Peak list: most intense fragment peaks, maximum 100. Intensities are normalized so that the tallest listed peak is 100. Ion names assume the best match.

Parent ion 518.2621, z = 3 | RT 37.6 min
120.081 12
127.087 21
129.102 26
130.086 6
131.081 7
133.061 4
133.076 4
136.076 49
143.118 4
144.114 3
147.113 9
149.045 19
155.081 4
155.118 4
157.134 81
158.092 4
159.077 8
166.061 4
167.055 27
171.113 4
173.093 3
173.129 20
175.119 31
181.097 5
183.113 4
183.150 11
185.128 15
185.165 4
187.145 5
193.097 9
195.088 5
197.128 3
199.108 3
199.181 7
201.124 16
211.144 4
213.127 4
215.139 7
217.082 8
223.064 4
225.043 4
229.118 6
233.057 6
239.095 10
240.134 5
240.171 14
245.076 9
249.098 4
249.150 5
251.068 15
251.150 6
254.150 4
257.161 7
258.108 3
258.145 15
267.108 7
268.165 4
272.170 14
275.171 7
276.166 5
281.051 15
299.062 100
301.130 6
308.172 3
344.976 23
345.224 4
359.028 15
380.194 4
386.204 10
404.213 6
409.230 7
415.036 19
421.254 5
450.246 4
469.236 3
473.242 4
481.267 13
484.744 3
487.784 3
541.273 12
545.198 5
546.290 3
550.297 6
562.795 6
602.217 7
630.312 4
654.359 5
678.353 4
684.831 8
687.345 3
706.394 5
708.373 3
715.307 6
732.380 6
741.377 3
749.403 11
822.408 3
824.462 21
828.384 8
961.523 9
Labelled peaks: 129.10 = y1-H2O; 130.09 = y1-NH3; 136.08 = Imm-Y; 147.11 = y1; 157.13 = a2; 185.13 = b2; 257.16 = y2-H2O; 258.15 = y2-NH3; 275.17 = y2; 308.17 = internal-HGI; 380.19 = internal-LHE; 386.20 = y3-H2O; 404.21 = y3; 421.25 = internal-HGIL; 481.27 = y8^2; 541.27 = y4; 545.20 = internal-DEYH; 562.80 = y9^2; 654.36 = y5; 684.83 = y11^2; 741.38 = y12^2; 824.46 = y7; 961.52 = y8
Leading candidate: ALDEYHGILHEQK
How sure: confident
Competing matches: none close
Modified residues: none
Mass error: -2.4 ppm
Explained intensity: 32%
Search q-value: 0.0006
From protein: ATP-citrate synthase (PTSG_09520, F2UL87)
Residues: 360-372
Observed mass: 1551.764 Da

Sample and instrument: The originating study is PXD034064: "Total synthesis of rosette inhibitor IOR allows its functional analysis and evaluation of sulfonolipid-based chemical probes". Cleaved with trypsin.